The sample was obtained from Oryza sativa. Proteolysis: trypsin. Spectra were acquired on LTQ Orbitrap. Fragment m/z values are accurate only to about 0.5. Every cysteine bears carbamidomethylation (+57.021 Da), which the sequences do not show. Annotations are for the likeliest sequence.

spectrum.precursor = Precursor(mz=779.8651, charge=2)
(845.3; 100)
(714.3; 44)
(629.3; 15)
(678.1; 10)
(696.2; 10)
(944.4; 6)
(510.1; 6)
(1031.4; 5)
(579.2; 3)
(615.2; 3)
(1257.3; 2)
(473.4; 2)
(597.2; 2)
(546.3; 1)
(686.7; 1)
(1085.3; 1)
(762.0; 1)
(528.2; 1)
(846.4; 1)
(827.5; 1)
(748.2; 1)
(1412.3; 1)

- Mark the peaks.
  546.3 y5 | 845.3 y8 | 944.4 y9 | 1031.4 y10 | 1257.3 y12 | 629.3 y12++ | 615.2 b6 | 714.3 b7 | 510.1 b5-H2O | 597.2 b6-H2O | 696.2 b7-H2O | 678.1 y13-H2O++ or y13-NH3++ | 846.4 y8 iso1

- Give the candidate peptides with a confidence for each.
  {"EGDPESVPSDSNVVK": "confident, 99%"}